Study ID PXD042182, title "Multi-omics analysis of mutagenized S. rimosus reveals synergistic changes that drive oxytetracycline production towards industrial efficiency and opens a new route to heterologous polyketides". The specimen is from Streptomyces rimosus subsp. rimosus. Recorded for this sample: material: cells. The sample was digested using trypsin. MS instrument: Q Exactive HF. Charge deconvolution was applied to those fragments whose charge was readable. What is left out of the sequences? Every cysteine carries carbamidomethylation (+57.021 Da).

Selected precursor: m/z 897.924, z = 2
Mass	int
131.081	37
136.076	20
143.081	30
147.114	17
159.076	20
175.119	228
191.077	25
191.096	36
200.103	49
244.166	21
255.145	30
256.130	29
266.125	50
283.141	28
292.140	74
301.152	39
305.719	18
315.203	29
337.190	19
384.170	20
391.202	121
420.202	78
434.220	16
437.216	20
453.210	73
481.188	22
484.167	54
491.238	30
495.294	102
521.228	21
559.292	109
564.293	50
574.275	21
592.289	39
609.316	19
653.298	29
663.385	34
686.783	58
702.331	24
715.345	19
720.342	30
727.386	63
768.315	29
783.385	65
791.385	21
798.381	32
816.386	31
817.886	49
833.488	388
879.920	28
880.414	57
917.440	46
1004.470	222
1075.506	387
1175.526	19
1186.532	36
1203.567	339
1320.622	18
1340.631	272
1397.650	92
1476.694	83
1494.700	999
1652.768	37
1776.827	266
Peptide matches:
* AAGTPGHQASTTYVYDR	0.99
Mods: none | Theoretical neutral mass: 1793.8333 Da | Source protein: Leupeptin-inactivating enzyme 1 (lieA2, A0ABY3ZF77)
Fragment assignments: 131.081 (internal GT-CO), 136.076 (Y immonium), 143.081 (b2+), 159.076 (internal GT), 175.119 (y1+), 200.103 (b3+), 256.130 (internal GTP), 266.125 (internal HQ), 283.141 (b4-H2O+), 292.140 (internal PGH), 301.152 (b4+), 420.202 (internal PGHQ), 437.216 (b6-H2O+), 453.210 (y3+), 491.238 (internal PGHQA), 564.293 (a7+), 574.275 (b7-H2O+), 592.289 (b7+), 702.331 (b8-H2O+), 715.345 (y5+), 720.342 (b8+), 791.385 (b9+), 798.381 (y14++), 816.386 (y6+), 817.886 (y15-H2O++), 917.440 (y7+), 1004.470 (y8+), 1075.506 (y9+), 1186.532 (y10-NH3+), 1203.567 (y10+), 1340.631 (y11+), 1397.650 (y12+), 1476.694 (y13-H2O+), 1494.700 (y13+), 1652.768 (y15+)